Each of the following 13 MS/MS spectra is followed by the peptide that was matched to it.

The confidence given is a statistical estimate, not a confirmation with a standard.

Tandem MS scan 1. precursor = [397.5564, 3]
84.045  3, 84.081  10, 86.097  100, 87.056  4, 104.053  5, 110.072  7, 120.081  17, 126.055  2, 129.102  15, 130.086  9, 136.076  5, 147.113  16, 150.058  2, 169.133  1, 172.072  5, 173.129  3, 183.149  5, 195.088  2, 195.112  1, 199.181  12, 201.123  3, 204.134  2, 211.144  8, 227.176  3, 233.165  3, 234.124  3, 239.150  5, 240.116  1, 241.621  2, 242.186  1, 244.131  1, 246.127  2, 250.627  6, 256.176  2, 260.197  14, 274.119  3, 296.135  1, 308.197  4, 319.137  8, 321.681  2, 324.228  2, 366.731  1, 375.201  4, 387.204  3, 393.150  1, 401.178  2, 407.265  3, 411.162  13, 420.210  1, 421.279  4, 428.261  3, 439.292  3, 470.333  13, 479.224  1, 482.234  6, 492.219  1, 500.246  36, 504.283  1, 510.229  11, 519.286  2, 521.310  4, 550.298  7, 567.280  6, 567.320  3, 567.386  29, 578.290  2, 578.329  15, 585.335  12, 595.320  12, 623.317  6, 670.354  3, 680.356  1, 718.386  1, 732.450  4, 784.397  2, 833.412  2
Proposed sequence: VREDLGNFIK
Confidence in the match: 99%
Identified fragments:
  84.045 imm(E-18)
  84.081 imm(K-17)
  86.097 imm(L/I)
  87.056 imm(N)
  120.081 b2-17^2
  129.102 y1-18
  130.086 y1-17
  147.113 y1
  172.072 int GN
  204.134 y3^2
  239.150 b2-17
  241.621 b4-18^2
  242.186 y2-18
  250.627 b4^2
  256.176 b2
  260.197 y2
  319.137 int GNF
  375.201 int NFI
  401.178 int RED
  407.265 y3
  482.234 b4-18
  500.246 b4
  504.283 y4-17
  521.310 y4
  578.329 y5
  595.320 b5-18
  670.354 b6
  784.397 b7

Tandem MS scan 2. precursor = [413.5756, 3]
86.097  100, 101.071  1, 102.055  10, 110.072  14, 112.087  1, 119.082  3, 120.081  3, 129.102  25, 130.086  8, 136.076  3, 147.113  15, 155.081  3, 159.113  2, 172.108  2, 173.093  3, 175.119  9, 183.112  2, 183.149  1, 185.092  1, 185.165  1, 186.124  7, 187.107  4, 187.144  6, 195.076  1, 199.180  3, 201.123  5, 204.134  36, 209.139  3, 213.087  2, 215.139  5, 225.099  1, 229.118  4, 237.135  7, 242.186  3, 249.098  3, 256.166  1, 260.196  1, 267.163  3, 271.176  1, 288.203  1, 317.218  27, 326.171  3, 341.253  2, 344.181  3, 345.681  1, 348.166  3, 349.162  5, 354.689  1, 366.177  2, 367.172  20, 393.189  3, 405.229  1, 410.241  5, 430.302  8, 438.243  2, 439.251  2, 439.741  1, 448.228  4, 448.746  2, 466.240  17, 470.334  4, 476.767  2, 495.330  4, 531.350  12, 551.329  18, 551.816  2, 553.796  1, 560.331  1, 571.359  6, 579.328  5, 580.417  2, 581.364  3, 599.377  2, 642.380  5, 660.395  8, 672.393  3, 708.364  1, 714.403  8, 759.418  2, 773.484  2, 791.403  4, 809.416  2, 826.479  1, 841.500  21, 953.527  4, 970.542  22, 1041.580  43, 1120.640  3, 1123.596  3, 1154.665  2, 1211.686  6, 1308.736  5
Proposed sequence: TQHVIETLIGK
Confidence in the match: 99%
Identified fragments:
  86.097 imm(L/I)
  101.071 imm(Q)
  102.055 imm(E)
  110.072 imm(H)
  129.102 y1-18
  130.086 y1-17
  147.113 y1
  159.113 y3^2
  186.124 y2-18
  187.107 y2-17
  187.144 int TL-28
  204.134 y2
  209.139 int HV-28
  213.087 b2-17
  215.139 int TL
  237.135 int HV
  317.218 y3
  326.171 int IET-18
  344.181 int IET
  345.681 b6-18^2
  349.162 b3-18
  354.689 b6^2
  367.172 b3
  430.302 y4
  438.243 a4
  448.228 b4-18
  466.240 b4
  531.350 y5
  551.329 a5
  560.331 y10-18^2
  579.328 b5
  642.380 y6-18
  660.395 y6
  708.364 b6
  773.484 y7
  791.403 b7-18
  809.416 b7
  1120.640 y10-17

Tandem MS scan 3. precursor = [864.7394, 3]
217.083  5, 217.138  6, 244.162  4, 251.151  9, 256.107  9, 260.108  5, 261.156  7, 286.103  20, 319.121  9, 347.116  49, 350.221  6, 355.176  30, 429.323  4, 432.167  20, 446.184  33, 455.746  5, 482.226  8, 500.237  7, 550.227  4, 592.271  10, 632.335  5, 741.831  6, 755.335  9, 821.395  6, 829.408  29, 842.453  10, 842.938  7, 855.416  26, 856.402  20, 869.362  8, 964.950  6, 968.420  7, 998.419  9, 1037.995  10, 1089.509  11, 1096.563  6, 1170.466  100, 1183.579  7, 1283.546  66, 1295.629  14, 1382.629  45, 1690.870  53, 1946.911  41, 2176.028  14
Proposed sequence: ESSLTQDSSPLAGHTLSTEDFQNK
Confidence in the match: 90%
Identified fragments:
  217.083 b2
  261.156 y2
  286.103 b3-18
  500.237 b5-18
  829.408 y15^2
  856.402 b17^2
  964.950 y18-18^2
  968.420 y8
  1037.995 y19^2
  1946.911 y18
  2176.028 y20

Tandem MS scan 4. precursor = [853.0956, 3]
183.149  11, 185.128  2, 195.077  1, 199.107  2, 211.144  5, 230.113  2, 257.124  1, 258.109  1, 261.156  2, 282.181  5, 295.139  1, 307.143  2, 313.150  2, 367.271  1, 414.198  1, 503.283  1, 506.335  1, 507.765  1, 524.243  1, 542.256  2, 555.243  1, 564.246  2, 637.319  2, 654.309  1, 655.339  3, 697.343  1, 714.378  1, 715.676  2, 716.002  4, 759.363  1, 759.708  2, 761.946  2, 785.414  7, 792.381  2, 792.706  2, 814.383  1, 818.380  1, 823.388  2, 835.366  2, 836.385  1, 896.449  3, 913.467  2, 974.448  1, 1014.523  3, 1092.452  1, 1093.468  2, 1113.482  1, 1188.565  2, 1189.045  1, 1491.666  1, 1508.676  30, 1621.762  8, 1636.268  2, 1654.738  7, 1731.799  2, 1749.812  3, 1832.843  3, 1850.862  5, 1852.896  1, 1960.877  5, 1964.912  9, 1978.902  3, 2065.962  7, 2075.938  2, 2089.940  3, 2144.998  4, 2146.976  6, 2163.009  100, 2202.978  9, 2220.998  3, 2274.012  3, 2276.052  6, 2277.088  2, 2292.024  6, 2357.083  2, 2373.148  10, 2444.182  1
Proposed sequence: LAPLPTNTQLPGQIYDRDEQC[+57.0215]K
Confidence in the match: 99%
Identified fragments:
  183.149 int PL-28
  185.128 b2
  199.107 int PT
  211.144 int PL
  230.113 int TQ
  258.109 int EQ
  282.181 b3
  295.139 int PTN-18
  307.143 y2
  313.150 int PTN
  414.198 int PTNT
  542.256 int PTNTQ
  564.246 y4
  655.339 int PTNTQL
  835.366 y6
  974.448 y16-17^2
  1508.676 y12
  1621.762 y13
  1731.799 y14-18
  1749.812 y14
  1832.843 y15-18
  1850.862 y15
  1964.912 y16
  2065.962 y17
  2144.998 y18-18
  2163.009 y18
  2373.148 y20
  2444.182 y21

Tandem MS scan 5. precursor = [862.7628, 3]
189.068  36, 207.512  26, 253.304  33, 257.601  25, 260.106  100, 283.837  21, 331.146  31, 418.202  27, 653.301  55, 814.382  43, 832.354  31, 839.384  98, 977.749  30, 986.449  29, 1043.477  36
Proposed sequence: GMAAPITGVTPIFAIC[+57.0215]FWGFNMGK
Confidence in the match: 90%
Identified fragments:
  189.068 b2
  260.106 b3
  331.146 b4
  653.301 y6
  839.384 y7
  986.449 y8

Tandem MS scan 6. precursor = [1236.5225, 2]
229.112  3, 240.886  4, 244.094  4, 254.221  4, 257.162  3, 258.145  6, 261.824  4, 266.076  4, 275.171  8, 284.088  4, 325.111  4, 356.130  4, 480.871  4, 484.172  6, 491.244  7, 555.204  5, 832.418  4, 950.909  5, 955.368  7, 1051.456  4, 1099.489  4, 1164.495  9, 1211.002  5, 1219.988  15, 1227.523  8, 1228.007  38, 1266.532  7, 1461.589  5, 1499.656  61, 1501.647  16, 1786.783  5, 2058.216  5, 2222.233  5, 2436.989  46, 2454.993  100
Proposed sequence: QENEANGTEPHTNGQENMSEQK
Confidence in the match: 90%
Identified fragments:
  244.094 int EN
  257.162 y2-18
  258.145 y2-17
  275.171 y2
  484.172 b4-17
  491.244 y4
  555.204 b5-17
  950.909 y17^2
  955.368 b9-18
  1164.495 y10
  1227.523 prec-18^2
  1228.007 prec-17^2
  1461.589 b14-18
  1499.656 y13
  1786.783 y16

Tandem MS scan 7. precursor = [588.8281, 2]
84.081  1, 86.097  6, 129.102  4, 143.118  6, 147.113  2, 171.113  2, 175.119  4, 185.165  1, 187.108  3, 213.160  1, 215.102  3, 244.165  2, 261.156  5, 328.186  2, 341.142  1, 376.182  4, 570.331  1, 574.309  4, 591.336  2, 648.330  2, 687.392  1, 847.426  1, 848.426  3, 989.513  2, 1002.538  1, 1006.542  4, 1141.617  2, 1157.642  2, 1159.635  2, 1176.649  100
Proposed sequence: GISGSALPYRR
Confidence in the match: 90%
Identified fragments:
  86.097 imm(L/I)
  143.118 a2
  171.113 b2
  175.119 y1
  574.309 y4-17
  591.336 y4
  687.392 y5-17
  989.513 y9-17
  1002.538 b10
  1006.542 y9
  1176.649 prec

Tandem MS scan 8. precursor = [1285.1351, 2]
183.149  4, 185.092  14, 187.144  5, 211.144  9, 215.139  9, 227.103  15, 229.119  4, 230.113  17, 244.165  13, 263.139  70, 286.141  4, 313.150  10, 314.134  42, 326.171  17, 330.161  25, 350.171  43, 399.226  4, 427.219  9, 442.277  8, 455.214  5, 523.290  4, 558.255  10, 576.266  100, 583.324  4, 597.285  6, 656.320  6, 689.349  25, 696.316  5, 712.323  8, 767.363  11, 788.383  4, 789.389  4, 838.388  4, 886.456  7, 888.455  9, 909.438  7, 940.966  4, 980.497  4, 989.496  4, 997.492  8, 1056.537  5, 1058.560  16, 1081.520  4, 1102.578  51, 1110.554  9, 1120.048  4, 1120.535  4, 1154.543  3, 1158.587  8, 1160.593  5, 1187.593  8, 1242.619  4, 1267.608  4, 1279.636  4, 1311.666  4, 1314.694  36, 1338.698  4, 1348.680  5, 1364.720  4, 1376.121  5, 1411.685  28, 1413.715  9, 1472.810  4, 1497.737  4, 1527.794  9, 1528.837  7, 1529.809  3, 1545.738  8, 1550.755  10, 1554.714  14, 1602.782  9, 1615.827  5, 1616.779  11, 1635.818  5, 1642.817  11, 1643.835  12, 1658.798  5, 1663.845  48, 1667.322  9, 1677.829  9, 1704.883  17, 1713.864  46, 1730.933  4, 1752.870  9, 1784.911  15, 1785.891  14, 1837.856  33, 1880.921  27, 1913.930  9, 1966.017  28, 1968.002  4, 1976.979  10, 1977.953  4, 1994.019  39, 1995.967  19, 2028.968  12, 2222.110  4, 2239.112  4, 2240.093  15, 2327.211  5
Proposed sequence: TGATPLDEAADNVRPMLQLPESPF
Confidence in the match: 99%
Identified fragments:
  183.149 int PL-28
  185.092 int SP
  211.144 int PL
  227.103 int PE
  229.119 int LD
  230.113 b3
  263.139 y2
  313.150 b4-18
  314.134 int PES
  326.171 int PLD
  350.171 y3
  427.219 int TPLD
  455.214 int PLDE
  523.290 b6-18
  558.255 y5-18
  576.266 y5
  583.324 int PMLQL
  597.285 int PLDEAA
  656.320 b7
  689.349 y6
  767.363 b8-18
  838.388 b9-18
  909.438 b10-18
  940.966 b18^2
  997.492 b19^2
  1110.554 b21^2
  1120.048 y20^2
  1158.587 y10
  1314.694 y11
  1411.685 b14
  1527.794 y13
  1642.817 y14
  1713.864 y15
  1752.870 b17
  1784.911 y16
  1880.921 b18
  1913.930 y17
  1966.017 a19
  1976.979 b19-17
  1994.019 b19
  2028.968 y18
  2222.110 y20-17
  2239.112 y20

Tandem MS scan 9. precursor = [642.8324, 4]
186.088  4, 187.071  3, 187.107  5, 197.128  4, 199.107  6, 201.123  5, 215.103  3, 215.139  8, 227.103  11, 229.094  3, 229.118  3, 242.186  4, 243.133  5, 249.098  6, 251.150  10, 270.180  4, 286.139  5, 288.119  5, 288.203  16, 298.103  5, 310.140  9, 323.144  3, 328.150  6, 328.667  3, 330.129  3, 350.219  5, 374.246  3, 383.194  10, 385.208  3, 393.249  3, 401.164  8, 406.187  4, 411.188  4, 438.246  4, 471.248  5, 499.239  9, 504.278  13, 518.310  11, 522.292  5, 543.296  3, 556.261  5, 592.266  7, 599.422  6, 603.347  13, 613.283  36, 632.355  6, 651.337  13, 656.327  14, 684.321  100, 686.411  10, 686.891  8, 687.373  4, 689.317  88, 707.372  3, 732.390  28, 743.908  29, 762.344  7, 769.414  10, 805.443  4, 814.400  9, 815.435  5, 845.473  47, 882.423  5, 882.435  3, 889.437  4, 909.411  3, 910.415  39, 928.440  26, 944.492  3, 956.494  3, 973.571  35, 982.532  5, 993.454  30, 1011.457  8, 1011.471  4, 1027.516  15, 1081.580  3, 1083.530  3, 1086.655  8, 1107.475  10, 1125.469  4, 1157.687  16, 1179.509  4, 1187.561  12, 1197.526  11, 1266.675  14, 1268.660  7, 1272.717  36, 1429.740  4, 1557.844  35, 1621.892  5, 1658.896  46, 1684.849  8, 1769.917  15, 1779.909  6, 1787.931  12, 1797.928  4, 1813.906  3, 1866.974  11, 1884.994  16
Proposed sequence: [-17.0265]-QHLHGGAPETADVDALKLEVSELR
Confidence in the match: 99%
Identified fragments:
  186.088 int GGA
  187.071 int AD
  187.107 int VS
  199.107 int PE-28
  201.123 int EV-28
  215.103 int DV
  215.139 int LE-28
  227.103 int PE
  229.118 int EV
  242.186 int LK
  243.133 int LE
  249.098 b2
  251.150 int HL
  286.139 int ADV
  288.119 int TAD
  288.203 y2
  310.140 int PET-18
  323.144 int HGGA
  328.150 int PET
  330.129 int DVD
  401.164 int ADVD
  471.248 a4
  499.239 b4
  504.278 y4
  556.261 b5
  603.347 y5
  613.283 b6
  656.327 a7
  684.321 b7
  732.390 y6
  743.908 y13^2
  845.473 y7
  882.423 a9
  910.415 b9
  973.571 y8
  993.454 b10-18
  1011.471 b10
  1086.655 y9
  1157.687 y10
  1179.509 b12-18
  1197.526 b12
  1272.717 y11
  1557.844 y14
  1658.896 y15
  1769.917 y16-18
  1787.931 y16
  1866.974 y17-18
  1884.994 y17

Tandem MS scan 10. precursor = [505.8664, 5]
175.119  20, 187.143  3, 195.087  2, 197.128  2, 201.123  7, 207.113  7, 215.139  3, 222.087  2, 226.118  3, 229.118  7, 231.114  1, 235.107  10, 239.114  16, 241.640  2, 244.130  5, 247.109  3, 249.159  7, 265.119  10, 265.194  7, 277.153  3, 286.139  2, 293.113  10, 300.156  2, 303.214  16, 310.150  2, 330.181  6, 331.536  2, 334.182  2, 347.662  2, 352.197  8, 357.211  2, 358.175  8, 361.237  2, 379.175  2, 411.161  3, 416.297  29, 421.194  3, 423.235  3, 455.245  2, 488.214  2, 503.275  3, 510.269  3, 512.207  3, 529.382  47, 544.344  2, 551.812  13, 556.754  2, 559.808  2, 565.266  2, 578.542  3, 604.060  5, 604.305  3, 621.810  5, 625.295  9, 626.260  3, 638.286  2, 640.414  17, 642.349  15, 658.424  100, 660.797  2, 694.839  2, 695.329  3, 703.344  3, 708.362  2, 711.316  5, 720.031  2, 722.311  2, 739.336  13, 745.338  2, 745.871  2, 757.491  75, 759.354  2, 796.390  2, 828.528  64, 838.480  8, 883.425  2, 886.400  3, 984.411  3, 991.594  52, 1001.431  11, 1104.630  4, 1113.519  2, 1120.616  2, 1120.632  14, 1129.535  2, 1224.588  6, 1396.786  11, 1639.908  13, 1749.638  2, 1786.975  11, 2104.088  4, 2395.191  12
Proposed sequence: ITHASDNFDKLYEYAVELIKR
Confidence in the match: 99%
Identified fragments:
  175.119 y1
  187.143 a2
  197.128 b2-18
  201.123 int VE-28
  207.113 int YA-28
  215.139 b2
  229.118 int VE
  235.107 int YA
  239.114 int TH
  244.130 int DK
  249.159 int LY-28
  265.119 int YE-28
  265.194 y4^2
  277.153 int LY
  293.113 int YE
  300.156 int AVE
  303.214 y2
  310.150 int THA
  352.197 b3
  357.211 int DKL
  411.161 int HASD
  416.297 y3
  423.235 b4
  510.269 b5
  529.382 y4
  551.812 y9-18^2
  556.754 b10-17^2
  565.266 b10^2
  621.810 b11^2
  625.295 b6
  640.414 y5-18
  642.349 y10^2
  658.424 y5
  703.344 b12^2
  722.311 b7-17
  739.336 b7
  757.491 y6
  759.354 b13-17^2
  828.528 y7
  886.400 b8
  984.411 b9-17
  991.594 y8
  1001.431 b9
  1120.632 y9
  1129.535 b10
  1224.588 b11-18
  1396.786 y11
  1639.908 y13
  1786.975 y14
  2395.191 y20-17

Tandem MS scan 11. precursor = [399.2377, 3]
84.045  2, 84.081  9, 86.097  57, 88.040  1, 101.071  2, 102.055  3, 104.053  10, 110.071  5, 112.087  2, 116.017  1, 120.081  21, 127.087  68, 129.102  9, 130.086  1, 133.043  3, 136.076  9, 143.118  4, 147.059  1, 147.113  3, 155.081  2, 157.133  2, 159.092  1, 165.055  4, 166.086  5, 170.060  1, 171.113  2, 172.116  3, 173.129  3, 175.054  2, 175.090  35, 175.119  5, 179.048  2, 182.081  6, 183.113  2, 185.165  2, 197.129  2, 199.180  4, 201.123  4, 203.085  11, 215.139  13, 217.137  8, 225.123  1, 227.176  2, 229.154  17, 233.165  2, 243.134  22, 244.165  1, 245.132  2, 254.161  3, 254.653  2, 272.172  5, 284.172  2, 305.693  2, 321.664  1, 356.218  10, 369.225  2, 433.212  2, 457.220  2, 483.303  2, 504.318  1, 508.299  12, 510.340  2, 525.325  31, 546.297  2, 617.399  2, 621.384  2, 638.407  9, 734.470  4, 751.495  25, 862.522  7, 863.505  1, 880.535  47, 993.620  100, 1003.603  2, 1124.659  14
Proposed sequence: AMIELIPRPR
Confidence in the match: 99%
Identified fragments:
  84.045 imm(E-18)
  86.097 imm(L/I)
  102.055 imm(E)
  104.053 imm(M)
  112.087 imm(R-17)
  175.090 a2
  175.119 y1
  199.180 int LI-28
  203.085 b2
  215.139 int IE-28
  217.137 int MI-28
  225.123 int IE-18
  227.176 int LI
  243.134 int IE
  245.132 int MI
  254.161 y2-18
  254.653 y4-17^2
  272.172 y2
  356.218 int IEL
  508.299 y4-17
  525.325 y4
  621.384 y5-17
  638.407 y5
  734.470 y6-17
  751.495 y6
  862.522 y7-18
  863.505 y7-17
  880.535 y7
  993.620 y8
  1124.659 y9

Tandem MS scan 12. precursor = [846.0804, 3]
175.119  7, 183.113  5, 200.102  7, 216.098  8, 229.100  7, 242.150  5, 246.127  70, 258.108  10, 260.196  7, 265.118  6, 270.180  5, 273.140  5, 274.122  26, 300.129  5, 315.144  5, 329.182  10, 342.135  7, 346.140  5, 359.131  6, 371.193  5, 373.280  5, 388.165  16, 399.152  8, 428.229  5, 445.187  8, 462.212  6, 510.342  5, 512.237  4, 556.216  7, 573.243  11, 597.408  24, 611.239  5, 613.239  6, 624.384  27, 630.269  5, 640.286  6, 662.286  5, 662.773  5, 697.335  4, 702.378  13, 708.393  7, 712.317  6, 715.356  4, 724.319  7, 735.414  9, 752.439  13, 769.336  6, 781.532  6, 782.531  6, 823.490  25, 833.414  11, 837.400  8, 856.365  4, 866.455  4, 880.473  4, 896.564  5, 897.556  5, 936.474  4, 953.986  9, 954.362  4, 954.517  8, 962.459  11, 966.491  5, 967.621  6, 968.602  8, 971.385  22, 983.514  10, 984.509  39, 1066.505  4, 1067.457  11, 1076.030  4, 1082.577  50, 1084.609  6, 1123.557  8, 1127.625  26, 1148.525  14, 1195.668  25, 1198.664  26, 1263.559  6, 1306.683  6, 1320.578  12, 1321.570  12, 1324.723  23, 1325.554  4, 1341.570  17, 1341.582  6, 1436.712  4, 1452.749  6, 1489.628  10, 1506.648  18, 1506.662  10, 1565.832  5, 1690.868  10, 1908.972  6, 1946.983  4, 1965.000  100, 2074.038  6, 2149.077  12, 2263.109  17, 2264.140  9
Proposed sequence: C[+57.0215]LNGQGPEDLQELVC[+57.0215]AQGGHLLK
Confidence in the match: 99%
Identified fragments:
  200.102 int AQ
  242.150 int LQ
  246.127 a2
  258.108 int QE
  260.196 y2
  274.122 b2
  300.129 int NGQ
  371.193 int LQE
  373.280 y3
  388.165 b3
  399.152 int GPED
  445.187 b4
  510.342 y4
  556.216 b5-17
  573.243 b5
  613.239 b6-17
  624.384 y6
  630.269 b6
  712.317 int PEDLQE
  735.414 y7-17
  752.439 y7
  823.490 y8
  856.365 b8
  953.986 y17^2
  954.362 b9-17
  966.491 y9-17
  971.385 b9
  983.514 y9
  1066.505 y20-17^2
  1067.457 b10-17
  1082.577 y10
  1123.557 y21-17^2
  1195.668 y11
  1306.683 y12-18
  1324.723 y12
  1341.570 b12
  1452.749 y13
  1565.832 y14
  1946.983 y18-17
  2074.038 y19-18
  2149.077 y20
  2263.109 y21

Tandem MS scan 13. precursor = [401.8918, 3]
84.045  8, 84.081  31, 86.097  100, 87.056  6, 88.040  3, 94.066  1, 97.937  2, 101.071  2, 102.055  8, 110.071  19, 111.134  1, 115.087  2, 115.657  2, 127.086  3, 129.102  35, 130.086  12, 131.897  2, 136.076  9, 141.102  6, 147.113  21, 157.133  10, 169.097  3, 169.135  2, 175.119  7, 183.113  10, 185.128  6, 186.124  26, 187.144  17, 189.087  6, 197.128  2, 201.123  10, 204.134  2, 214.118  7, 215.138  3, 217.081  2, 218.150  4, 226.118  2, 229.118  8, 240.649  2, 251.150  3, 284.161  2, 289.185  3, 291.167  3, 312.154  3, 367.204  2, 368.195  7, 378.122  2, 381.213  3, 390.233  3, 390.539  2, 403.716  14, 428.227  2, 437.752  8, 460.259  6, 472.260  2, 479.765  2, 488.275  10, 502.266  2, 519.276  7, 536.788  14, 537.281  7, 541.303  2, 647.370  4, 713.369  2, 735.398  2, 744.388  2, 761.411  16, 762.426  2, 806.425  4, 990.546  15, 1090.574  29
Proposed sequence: NVALAGHLHSGK
Confidence in the match: 99%
Identified fragments:
  84.081 imm(K-17)
  86.097 imm(L/I)
  87.056 a1
  110.071 imm(H)
  129.102 y1-18
  130.086 y1-17
  147.113 y1
  157.133 int AL-28
  185.128 int AL
  186.124 a2
  204.134 y2
  214.118 b2
  251.150 int HL
  291.167 y3
  368.195 y7^2
  381.213 b4-17
  403.716 y8^2
  428.227 y4
  460.259 y9^2
  541.303 y5
  735.398 y7
  806.425 y8
  990.546 y10

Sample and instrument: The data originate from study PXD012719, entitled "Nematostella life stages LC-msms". Taxonomy: Nematostella vectensis. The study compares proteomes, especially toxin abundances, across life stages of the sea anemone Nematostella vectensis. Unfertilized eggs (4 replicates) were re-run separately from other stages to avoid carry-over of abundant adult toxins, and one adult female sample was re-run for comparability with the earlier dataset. Proteins were subjected to digestion with trypsin. Measurements were performed with Q Exactive as the instrument. Where isotope peaks gave a fragment's charge, it was converted to its singly charged m/z.